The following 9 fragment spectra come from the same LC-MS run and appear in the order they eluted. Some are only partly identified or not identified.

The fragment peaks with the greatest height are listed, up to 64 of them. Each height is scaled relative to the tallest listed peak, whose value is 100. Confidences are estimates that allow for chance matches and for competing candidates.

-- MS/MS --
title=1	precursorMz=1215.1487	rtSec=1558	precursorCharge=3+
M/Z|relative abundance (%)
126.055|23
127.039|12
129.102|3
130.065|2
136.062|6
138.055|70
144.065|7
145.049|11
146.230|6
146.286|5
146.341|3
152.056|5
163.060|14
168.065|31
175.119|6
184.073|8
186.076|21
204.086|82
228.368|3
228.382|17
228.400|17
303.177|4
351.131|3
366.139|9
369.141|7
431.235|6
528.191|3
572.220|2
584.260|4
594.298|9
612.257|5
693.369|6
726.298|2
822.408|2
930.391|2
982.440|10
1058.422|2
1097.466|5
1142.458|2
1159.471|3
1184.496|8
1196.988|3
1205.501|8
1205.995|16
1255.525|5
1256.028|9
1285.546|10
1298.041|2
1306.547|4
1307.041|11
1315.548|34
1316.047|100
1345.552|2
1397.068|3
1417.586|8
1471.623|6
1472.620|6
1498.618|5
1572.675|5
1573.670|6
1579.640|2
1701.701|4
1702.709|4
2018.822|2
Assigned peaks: none made
First choice: none found
Measured neutral mass: 3642.424 Da

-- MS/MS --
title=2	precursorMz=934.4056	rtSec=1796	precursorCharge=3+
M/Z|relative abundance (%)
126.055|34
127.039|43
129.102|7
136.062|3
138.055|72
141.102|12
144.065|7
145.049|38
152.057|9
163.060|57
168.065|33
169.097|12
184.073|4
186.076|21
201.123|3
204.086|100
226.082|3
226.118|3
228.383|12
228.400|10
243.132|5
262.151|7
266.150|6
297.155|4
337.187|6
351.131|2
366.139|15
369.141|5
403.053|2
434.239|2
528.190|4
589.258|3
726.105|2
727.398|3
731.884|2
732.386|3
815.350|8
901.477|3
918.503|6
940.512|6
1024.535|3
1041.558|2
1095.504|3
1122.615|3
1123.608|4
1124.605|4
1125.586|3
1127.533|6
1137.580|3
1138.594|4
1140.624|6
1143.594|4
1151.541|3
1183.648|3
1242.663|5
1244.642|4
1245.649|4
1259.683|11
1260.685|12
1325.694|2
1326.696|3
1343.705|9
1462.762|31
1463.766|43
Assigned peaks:
- HexNAc fragment, 138.06
- HexNAc fragment, 144.07
- HexNAc-2H2O, 168.07
- HexNAc-H2O, 186.08
- y2-H2O, 201.12
- HexNAc, 204.09
- b2, 243.13
- HexHexNAc, 366.14
- Hex2HexNAc, 528.19
- b6, 727.40
- Y1++, 731.88
- Y1++ iso1, 732.39
- b8, 940.51
- b9-NH3, 1024.54
- b9, 1041.56
- b10-H2O, 1122.62
- b10-NH3, 1123.61
- b10-NH3 iso1, 1124.61
- b10, 1140.62
- Y0, 1259.68
- Y0 iso1, 1260.69
- Y1, 1462.76
- Y1 iso1, 1463.77
First choice: LEINKEN(HexNAc2Hex7)VTVT as its M+1 isotope (prob. 90%)
Calculated monoisotopic mass: 2799.2054 Da
Measured neutral mass: 2800.195 Da (M+1 peak)

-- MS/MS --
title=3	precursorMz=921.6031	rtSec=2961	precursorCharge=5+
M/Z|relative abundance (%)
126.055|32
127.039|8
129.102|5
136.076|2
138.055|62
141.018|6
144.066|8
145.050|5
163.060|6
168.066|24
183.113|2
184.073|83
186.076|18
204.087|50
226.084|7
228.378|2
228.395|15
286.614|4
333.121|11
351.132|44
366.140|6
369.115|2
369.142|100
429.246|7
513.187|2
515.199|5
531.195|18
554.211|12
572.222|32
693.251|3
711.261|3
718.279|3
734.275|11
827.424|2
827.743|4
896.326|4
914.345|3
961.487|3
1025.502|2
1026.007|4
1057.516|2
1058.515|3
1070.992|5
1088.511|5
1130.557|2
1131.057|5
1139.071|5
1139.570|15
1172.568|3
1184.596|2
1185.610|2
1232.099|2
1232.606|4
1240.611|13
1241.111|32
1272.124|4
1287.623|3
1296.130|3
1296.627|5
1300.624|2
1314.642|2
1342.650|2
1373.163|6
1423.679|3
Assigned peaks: none made
First choice: not identified
Measured neutral mass: 4602.979 Da

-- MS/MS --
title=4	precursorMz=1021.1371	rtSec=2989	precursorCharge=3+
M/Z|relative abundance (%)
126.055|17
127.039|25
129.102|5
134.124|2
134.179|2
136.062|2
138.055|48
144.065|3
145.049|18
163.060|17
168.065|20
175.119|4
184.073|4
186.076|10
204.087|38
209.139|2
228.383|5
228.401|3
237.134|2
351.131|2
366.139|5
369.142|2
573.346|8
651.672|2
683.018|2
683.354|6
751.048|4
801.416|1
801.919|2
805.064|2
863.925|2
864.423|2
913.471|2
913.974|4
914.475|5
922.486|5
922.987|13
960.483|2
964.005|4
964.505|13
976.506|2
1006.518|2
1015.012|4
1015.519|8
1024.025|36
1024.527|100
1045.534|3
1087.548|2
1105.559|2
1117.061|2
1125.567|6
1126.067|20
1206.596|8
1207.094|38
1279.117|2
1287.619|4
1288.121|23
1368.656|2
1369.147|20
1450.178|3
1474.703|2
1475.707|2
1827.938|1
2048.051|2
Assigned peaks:
- HexNAc fragment, 138.06
- HexNAc fragment, 144.07
- HexNAc-2H2O, 168.07
- y1, 175.12
- HexNAc-H2O, 186.08
- HexNAc, 204.09
- HexHexNAc, 366.14
- y4, 573.35
- Y1+++, 683.02
- Y1+++ iso1, 683.35
- y13++, 801.42
- y13++ iso1, 801.92
- Y0++, 922.49
- Y0++ iso1, 922.99
- Y1++, 1024.03
- Y1++ iso1, 1024.53
- Y2++, 1125.57
- Y2++ iso1, 1126.07
- Y3++, 1206.60
- Y3++ iso1, 1207.09
- Y4++, 1287.62
- Y4++ iso1, 1288.12
- Y5++, 1368.66
- Y5++ iso1, 1369.15
First choice: KN(HexNAc2Hex5)GTLVEEVWDLRER as its M+1 isotope (prob. 90%)
Calculated monoisotopic mass: 3059.3817 Da
Measured neutral mass: 3060.389 Da (M+1 peak)

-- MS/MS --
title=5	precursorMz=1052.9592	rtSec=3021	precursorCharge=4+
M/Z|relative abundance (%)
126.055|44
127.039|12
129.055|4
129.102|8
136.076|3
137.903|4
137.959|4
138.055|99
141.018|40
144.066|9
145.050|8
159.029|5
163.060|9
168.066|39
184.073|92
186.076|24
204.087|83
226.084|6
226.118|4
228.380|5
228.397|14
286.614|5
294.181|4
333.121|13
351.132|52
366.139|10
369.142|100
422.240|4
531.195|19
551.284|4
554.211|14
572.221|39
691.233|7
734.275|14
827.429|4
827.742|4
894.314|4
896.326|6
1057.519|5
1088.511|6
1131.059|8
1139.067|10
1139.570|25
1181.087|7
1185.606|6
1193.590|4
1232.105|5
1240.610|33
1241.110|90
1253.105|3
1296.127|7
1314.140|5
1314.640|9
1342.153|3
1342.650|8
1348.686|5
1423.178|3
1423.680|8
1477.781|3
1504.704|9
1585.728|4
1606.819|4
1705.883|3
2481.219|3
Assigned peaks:
- y1-H2O, 129.10
- imm(Y), 136.08
- HexNAc fragment, 138.06
- HexNAc fragment, 144.07
- HexNAc-2H2O, 168.07
- HexNAc-H2O, 186.08
- HexNAc, 204.09
- y2, 294.18
- HexHexNAc, 366.14
- y3, 422.24
- y4, 551.28
- y6, 827.43
- y8, 1057.52
- Y0++, 1139.07
- Y0++ iso1, 1139.57
- y9, 1185.61
- Y1++, 1240.61
- Y1++ iso1, 1241.11
- Y2++, 1342.15
- Y2++ iso1, 1342.65
- y10, 1348.69
- Y3++, 1423.18
- Y3++ iso1, 1423.68
First choice: IN(HexNAc4Hex6Fuc1)ETDVEKYKTEYLEQFK as its M+1 isotope (prob. 90%)
Calculated monoisotopic mass: 4206.8136 Da
Measured neutral mass: 4207.808 Da (M+1 peak)

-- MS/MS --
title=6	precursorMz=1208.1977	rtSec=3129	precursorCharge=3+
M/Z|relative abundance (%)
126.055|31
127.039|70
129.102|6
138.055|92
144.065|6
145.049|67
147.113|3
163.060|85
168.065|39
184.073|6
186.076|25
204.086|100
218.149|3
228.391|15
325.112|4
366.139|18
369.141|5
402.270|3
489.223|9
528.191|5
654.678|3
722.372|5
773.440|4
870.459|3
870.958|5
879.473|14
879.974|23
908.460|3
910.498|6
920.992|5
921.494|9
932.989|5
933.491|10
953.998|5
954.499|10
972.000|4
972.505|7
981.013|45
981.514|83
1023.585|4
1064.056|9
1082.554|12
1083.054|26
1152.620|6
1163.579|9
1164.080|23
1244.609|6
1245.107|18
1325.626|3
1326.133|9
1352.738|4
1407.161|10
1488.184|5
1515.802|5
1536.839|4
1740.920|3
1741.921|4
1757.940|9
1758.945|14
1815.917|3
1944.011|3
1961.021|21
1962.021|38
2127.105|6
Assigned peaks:
- y1-H2O, 129.10
- HexNAc fragment, 138.06
- HexNAc fragment, 144.07
- y1, 147.11
- HexNAc-2H2O, 168.07
- HexNAc-H2O, 186.08
- HexNAc, 204.09
- y2, 218.15
- HexHexNAc, 366.14
- y4, 402.27
- Hex2HexNAc, 528.19
- y7, 773.44
- Y0++, 879.47
- Y0++ iso1, 879.97
- y8, 910.50
- Y1++, 981.01
- Y1++ iso1, 981.51
- y9, 1023.59
- Y2++, 1082.55
- Y2++ iso1, 1083.05
- y10, 1152.62
- Y3++, 1163.58
- Y3++ iso1, 1164.08
- Y4++, 1244.61
- Y5++, 1325.63
- y12, 1352.74
- y13, 1515.80
- Y0, 1757.94
- Y0 iso1, 1758.95
- Y1, 1961.02
- Y1 iso1, 1962.02
First choice: KN(HexNAc2Hex9)YTVELHELEALAK (prob. 90%)
Calculated monoisotopic mass: 3621.5701 Da
Measured neutral mass: 3621.571 Da

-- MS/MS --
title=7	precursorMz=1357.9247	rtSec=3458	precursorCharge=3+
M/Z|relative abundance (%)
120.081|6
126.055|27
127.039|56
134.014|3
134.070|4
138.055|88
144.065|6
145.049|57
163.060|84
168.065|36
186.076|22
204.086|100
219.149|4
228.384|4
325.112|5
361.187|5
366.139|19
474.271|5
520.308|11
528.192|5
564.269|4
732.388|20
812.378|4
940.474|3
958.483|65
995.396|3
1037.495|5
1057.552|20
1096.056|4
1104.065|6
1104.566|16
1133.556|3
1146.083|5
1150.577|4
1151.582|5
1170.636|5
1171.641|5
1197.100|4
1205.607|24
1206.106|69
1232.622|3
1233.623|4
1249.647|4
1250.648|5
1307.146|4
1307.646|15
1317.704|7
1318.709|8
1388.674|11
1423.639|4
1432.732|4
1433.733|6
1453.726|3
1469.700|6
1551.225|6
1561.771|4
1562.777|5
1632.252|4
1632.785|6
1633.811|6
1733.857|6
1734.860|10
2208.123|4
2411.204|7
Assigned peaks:
- imm(F), 120.08
- HexNAc fragment, 138.06
- HexNAc fragment, 144.07
- HexNAc-2H2O, 168.07
- HexNAc-H2O, 186.08
- HexNAc, 204.09
- a2, 219.15
- b3, 361.19
- HexHexNAc, 366.14
- b4, 474.27
- y5, 520.31
- Hex2HexNAc, 528.19
- y7, 732.39
- y9-H2O, 940.47
- y9, 958.48
- b9, 1037.50
- y10, 1057.55
- Y0++, 1104.07
- b10-NH3, 1133.56
- b10, 1150.58
- b10 iso1, 1151.58
- y11, 1170.64
- y11 iso1, 1171.64
- Y1++, 1205.61
- b11-NH3, 1232.62
- b11-NH3 iso1, 1233.62
- b11, 1249.65
- b11 iso1, 1250.65
- Y2++, 1307.15
- y12, 1317.70
- y12 iso1, 1318.71
- y13, 1432.73
- y13 iso1, 1433.73
- y14, 1561.77
- y14 iso1, 1562.78
- y16, 1733.86
- y16 iso1, 1734.86
First choice: FVN(HexNAc2Hex9)ITAEDFIVPEPDGTSKK (prob. 90%)
Calculated monoisotopic mass: 4070.7499 Da
Measured neutral mass: 4070.752 Da

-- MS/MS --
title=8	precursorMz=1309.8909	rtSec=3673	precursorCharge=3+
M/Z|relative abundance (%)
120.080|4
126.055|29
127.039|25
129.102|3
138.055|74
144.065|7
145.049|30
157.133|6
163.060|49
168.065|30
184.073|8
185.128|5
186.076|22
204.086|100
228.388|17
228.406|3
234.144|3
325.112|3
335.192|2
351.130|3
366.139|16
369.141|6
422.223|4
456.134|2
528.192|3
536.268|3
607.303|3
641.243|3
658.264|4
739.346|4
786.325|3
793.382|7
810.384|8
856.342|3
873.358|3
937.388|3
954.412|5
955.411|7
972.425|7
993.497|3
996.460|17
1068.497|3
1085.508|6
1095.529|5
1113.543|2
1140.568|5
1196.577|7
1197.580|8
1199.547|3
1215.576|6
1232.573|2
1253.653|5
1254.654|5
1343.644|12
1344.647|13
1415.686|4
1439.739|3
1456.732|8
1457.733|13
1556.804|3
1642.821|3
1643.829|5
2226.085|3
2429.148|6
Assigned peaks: none made
First choice: no reliable match
Measured neutral mass: 3926.651 Da

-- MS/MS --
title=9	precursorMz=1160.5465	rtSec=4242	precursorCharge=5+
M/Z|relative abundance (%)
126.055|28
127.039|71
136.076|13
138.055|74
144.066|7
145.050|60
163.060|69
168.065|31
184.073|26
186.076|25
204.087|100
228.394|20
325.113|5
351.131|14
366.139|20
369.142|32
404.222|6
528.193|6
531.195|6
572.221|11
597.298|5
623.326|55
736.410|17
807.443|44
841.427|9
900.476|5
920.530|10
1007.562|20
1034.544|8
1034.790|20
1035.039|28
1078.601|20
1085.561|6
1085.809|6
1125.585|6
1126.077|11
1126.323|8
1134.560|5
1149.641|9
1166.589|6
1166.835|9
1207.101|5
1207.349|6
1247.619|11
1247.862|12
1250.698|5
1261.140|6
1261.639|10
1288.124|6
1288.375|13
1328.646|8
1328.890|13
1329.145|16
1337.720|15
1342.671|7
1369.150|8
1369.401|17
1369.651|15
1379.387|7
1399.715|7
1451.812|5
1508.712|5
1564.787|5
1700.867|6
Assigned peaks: none made
First choice: unknown
Measured neutral mass: 5797.696 Da

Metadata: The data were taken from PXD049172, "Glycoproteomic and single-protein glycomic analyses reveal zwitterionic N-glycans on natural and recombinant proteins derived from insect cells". The study covers Spodoptera frugiperda and Trichoplusia ni. Conditions of this sample: strain: Sf9; material: whole cell lysate; medium: IPL-41 medium without additives; time: 4 days; extract: tryptic glycopeptides, IP-HILIC enriched; fraction: IP-HILIC fraction 35. The protease used was trypsin. Acquisition instrument: Orbitrap Exploris 480.